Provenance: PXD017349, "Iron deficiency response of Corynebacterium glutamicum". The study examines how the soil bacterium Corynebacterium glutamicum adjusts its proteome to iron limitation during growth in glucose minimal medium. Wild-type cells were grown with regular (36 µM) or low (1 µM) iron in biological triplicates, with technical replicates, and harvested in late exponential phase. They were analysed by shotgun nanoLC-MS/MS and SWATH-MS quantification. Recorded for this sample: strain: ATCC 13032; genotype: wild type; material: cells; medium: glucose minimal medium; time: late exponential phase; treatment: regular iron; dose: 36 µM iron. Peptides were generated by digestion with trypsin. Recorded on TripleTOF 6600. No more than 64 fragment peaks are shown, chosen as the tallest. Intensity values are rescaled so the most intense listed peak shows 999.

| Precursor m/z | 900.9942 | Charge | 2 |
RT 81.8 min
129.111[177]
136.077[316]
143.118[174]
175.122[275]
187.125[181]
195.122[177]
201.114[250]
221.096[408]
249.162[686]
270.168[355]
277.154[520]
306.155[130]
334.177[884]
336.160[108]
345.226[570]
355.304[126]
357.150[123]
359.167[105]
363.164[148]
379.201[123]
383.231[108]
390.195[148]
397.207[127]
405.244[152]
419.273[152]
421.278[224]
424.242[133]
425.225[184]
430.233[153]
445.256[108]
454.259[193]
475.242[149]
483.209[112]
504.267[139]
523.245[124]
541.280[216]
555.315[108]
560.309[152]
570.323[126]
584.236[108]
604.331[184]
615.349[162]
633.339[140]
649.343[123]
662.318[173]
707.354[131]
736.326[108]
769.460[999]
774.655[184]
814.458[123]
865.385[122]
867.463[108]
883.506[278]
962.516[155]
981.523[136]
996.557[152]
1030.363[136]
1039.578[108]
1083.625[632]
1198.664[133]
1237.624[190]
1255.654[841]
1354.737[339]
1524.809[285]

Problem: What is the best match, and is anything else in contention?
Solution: {"IYGLVGDSLNPIVDAVR": 0.99}

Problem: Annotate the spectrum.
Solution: y7 = 769.460, b3 = 334.177, y12 = 1255.654, a2 = 249.162, y10 = 1083.625, y3 = 345.226, b2 = 277.154, y13 = 1354.737, imm. Y = 136.077, y15 = 1524.809, y8 = 883.506, y1 = 175.122, y11 = 1198.664

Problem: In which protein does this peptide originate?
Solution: Thiamine pyrophosphate-requiring enzymes [acetolactate synthase, pyruvate dehydrogenase (Cytochrome), glyoxylate carboligase, phosphonopyruvate decarboxylase] (Cgl2610, Q8NMG5), residues 21 to 37.

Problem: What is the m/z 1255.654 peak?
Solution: The peak at m/z 1255.654 is assigned to y12, which represents the last 12 residues (GDSLNPIVDAVR), charge 1+.